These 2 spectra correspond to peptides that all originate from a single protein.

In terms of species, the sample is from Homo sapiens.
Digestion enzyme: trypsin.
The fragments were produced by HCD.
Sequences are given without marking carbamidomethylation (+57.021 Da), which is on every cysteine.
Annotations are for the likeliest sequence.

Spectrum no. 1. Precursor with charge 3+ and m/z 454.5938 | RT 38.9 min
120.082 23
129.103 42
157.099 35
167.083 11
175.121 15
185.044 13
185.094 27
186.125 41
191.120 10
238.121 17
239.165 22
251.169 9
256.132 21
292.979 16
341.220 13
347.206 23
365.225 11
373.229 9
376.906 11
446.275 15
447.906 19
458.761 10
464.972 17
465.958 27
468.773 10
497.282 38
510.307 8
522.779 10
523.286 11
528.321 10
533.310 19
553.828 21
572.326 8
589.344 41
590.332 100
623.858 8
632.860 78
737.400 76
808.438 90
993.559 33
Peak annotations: y(1) +R (175.121), y(3) +AT (347.206), y(4) +V (446.275), y(5) +S (533.310), y(6) +G (590.332), y(7) +F (737.400), y(8) +A (808.438), y(9)++ +K (468.773), y(10) +G (993.559), y(10)++ (497.282), y(11)++ +I (553.828), y(12)++ +A (589.344), y(13)++ +S (632.860), b(2) +PS (185.094), b(3) +A (256.132), y(6)-H2O (572.326), y(13)-H2O++ (623.858), b(2)-H2O (167.083), b(3)-H2O (238.121), a(2) (157.099), int GK (186.125), imm. F (120.082)
Top candidate: PSAIGKAFGSVATR - almost certain, 99%

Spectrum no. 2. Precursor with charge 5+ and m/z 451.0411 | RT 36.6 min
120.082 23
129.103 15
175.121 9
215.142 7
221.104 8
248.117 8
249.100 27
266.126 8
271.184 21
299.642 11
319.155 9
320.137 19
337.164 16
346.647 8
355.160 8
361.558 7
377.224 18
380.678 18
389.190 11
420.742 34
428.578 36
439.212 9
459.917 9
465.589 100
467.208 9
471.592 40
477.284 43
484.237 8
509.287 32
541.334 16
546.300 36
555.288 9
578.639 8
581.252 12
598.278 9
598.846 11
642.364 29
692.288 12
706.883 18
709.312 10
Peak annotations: y(1) +R (175.121), y(4)++ +RPI (271.184), y(6)++ +PD (377.224), y(7)++ +S (420.742), y(8)++ +L (477.284), y(9)++ +K (541.334), y(10)++ +D (598.846), y(11)++ +S (642.364), y(11)+++ (428.578), y(12)++ +E (706.883), y(12)+++ (471.592), y(13)+++ +L (509.287), b(2) +QH (266.126), b(3) +A (337.164), b(4) +F (484.237), b(5) +N (598.278), b(5)++ (299.642), b(2)-H2O (248.117), b(2)-NH3 (249.100), b(3)-H2O (319.155), b(3)-NH3 (320.137), b(4)-NH3 (467.208), b(5)-NH3 (581.252), b(6)-NH3 (709.312), b(6)-NH3++ (355.160), imm. F (120.082)
Top candidate: QHAFNQLESDKLSPDRPIR - almost certain, 99%

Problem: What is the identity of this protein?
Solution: Polypeptide N-acetylgalactosaminyltransferase 16 (GALNT16, Q8N428).

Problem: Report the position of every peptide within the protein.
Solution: QHAFNQLESDKLSPDRPIR (88-106), PSAIGKAFGSVATR (387-400).

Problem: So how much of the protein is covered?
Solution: Of 558 residues, they cover 33 (6%).